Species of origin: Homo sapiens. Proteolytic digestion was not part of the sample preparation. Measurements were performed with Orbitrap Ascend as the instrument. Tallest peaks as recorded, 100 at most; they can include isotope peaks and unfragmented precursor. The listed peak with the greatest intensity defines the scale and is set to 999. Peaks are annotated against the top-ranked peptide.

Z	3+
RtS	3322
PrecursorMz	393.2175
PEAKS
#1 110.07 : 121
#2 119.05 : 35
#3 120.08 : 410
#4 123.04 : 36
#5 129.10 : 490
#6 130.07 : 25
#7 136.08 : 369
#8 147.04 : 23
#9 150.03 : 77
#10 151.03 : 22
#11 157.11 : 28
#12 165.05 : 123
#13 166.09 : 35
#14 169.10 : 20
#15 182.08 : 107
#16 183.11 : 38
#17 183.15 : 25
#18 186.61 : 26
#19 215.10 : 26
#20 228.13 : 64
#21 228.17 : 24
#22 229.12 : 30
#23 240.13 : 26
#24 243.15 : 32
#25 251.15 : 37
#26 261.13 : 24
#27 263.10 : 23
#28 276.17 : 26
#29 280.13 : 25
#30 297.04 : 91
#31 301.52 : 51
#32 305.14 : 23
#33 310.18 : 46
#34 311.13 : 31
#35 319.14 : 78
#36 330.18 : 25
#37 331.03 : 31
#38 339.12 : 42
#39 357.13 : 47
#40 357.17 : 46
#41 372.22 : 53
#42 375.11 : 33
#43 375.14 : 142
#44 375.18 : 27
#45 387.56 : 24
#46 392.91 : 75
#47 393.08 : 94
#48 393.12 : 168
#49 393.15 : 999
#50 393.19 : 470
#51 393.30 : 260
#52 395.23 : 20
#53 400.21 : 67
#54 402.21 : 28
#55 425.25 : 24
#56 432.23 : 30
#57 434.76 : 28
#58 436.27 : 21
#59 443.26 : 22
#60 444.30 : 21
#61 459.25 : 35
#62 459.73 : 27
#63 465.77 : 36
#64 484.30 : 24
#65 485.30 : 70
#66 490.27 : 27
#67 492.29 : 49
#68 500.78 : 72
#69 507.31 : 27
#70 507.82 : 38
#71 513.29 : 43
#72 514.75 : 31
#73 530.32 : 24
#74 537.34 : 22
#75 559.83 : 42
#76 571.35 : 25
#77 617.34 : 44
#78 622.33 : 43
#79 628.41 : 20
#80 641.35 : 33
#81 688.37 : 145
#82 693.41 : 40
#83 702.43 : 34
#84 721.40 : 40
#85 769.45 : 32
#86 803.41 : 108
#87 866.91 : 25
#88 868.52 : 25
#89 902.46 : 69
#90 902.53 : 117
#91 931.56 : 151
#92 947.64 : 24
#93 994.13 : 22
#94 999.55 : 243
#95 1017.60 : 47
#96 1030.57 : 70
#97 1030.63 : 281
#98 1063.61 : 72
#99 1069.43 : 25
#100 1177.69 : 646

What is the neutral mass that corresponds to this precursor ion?
1176.631 Da, the result of (m/z minus 1.00728) times 3.

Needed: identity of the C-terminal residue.
Tyrosine, Y.

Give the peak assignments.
{"110.07": "immonium H", "120.08": "immonium F", "136.08": "immonium Y", "182.08": "y1", "276.17": "b2", "319.14": "y2", "402.21": "y7^2", "432.23": "y3", "436.27": "int. GKLH", "490.27": "b4", "617.34": "y5", "688.37": "y6", "803.41": "y7", "902.46": "y8", "1030.57": "y9"}

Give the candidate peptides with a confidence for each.
FKVDAGKLHY (confident)
Probable co-eluting peptide: RGWLQKVKY (3+), giving y2 310.18, b3 400.21, b4 513.29, y4 537.34, b5 641.35, b6 769.45, b7 868.52